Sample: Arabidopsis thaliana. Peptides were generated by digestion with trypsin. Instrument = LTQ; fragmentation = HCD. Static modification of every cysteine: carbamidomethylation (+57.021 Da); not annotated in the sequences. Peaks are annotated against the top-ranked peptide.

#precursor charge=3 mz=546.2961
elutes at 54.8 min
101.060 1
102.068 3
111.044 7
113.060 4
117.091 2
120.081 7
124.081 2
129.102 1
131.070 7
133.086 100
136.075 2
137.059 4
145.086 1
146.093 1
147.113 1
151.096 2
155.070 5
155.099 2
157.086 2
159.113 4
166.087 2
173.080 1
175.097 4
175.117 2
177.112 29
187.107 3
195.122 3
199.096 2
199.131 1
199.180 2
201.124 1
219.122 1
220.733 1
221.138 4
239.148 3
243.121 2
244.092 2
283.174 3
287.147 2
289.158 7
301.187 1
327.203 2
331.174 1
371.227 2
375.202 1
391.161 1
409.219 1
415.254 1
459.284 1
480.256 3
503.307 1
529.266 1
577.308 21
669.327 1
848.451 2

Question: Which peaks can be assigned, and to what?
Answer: y1 (175.117), y3 (409.219), y4 (480.256), y5 (577.308), y5++ (289.158), b2 (187.107), b5 (529.266), a2 (159.113), immonium F (120.081)

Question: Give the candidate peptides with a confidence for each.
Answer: SVVNEFLSAIPASFR
Confidence: 0.99